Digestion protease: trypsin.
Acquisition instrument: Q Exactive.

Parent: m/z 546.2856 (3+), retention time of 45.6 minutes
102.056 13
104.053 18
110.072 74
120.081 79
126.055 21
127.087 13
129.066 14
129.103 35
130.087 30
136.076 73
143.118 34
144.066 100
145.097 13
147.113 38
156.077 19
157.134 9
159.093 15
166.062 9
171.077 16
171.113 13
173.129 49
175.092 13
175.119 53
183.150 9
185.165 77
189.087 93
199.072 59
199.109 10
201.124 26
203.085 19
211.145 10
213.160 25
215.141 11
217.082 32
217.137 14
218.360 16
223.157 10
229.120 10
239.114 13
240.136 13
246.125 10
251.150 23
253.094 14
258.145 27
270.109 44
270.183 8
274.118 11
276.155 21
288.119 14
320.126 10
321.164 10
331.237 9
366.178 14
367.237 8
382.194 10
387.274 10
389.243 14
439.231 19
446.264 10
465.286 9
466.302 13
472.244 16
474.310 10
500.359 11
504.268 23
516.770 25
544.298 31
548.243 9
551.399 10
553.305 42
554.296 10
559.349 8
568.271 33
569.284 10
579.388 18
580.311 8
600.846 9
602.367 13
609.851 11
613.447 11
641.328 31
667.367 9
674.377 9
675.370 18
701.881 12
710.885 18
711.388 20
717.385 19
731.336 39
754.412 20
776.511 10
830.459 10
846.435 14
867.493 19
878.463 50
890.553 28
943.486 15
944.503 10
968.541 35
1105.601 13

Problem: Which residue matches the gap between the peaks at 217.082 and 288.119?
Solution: The gap is 71.037, which matches alanine (A), residue mass 71.037.

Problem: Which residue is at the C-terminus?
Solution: Lysine, written K.

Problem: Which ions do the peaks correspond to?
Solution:
mz,ion
189.087,a2
110.072,immonium H
199.072,b2-H2O
270.109,b3-H2O
553.305,y9++
147.113,y1
129.103,y1-H2O
968.541,y8
217.082,b2
641.328,y5
544.298,y9-H2O++
130.087,y1-NH3
258.145,y2-H2O
504.268,y4
276.155,y2
754.412,y6
711.388,y12++ iso1
867.493,y7
675.370,y11++
710.885,y12++
104.053,immonium M
288.119,b3
389.243,y3
366.178,int LHD
1105.601,y9
102.056,immonium E
701.881,y12-H2O++
609.851,y10++
321.164,y5++
382.194,int MLH
465.286,int LHTL
600.846,y10-H2O++

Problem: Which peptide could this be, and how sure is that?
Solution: DTAMLHTLLHDIEK
Certainty: 0.99
Apparently also in the isolation window: IPLVGVIPEDQSVLR [z=3] - y1 175.119, b2 211.145, y3 387.274, b6 579.388, y5 602.367, y6 717.385, y7 846.435, y8 943.486